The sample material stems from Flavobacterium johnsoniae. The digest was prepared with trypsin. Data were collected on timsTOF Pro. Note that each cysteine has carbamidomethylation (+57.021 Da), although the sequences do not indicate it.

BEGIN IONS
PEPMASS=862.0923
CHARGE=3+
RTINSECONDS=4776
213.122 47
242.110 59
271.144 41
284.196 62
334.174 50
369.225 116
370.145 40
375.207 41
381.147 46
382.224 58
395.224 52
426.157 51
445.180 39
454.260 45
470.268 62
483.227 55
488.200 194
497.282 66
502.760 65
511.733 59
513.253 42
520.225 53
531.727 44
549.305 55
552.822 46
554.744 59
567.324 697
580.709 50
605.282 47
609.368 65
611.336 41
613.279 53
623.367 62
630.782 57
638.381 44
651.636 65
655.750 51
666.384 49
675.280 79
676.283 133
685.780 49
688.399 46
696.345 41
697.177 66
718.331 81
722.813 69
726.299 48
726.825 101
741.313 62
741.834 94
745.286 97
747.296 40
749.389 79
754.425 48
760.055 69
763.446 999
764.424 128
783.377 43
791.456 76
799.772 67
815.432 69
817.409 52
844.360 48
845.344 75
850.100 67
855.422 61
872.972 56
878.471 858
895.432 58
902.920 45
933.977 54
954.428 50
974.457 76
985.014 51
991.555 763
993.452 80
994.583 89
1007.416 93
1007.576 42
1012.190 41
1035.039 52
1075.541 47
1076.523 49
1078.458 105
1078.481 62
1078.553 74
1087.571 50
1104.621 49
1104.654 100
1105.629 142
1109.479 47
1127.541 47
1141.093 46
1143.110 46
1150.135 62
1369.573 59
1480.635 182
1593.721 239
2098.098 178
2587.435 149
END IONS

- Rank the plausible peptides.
  DSSPTPCVYAMTGIIIDPVPTPPR
Confidence in the match: almost certain

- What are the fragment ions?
  int GII = 284.196; int VYA = 334.174; y3 = 369.225; y7(2+) = 382.224; y4 = 470.268; b5 = 488.200; int PCVY = 520.225; y5-H2O = 549.305; y10(2+) = 552.822; y5 = 567.324; y11(2+) = 609.368; y6 = 666.384; y13(2+) = 688.399; b7 = 745.286; y7 = 763.446; b8 = 844.360; y8 = 878.471; y9 = 991.555; b9 = 1007.416; b10 = 1078.458; y10 = 1104.654; b14 = 1480.635; b15 = 1593.721

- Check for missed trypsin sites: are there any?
  It has none.